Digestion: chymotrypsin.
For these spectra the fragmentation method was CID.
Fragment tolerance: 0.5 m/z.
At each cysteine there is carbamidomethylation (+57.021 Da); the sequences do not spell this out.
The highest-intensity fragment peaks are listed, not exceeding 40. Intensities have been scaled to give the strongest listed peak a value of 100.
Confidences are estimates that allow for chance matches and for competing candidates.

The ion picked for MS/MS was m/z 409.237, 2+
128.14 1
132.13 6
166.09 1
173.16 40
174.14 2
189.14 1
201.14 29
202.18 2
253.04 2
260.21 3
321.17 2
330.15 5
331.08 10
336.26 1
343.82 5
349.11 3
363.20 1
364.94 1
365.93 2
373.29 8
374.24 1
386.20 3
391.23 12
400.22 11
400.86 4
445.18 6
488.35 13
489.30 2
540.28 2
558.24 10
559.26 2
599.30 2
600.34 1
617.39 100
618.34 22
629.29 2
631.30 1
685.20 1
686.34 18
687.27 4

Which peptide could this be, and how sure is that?
#1 SLEDLKL	0.99

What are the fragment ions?
132.13	y1
173.16	a2
201.14	b2
260.21	y2
330.15	b3
343.82	b6^2
365.93	y6^2
373.29	y3
374.24	y3 isotope
400.22	prec-H2O^2
445.18	b4
488.35	y4
489.30	y4 isotope
540.28	b5-H2O
558.24	b5
559.26	b5 isotope
599.30	y5-H2O
617.39	y5
618.34	y5 isotope
686.34	b6
687.27	b6 isotope

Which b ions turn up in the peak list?
b2, b3, b4, b5 and b6.

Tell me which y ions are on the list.
y1, y2, y3, y4, y5 and y6.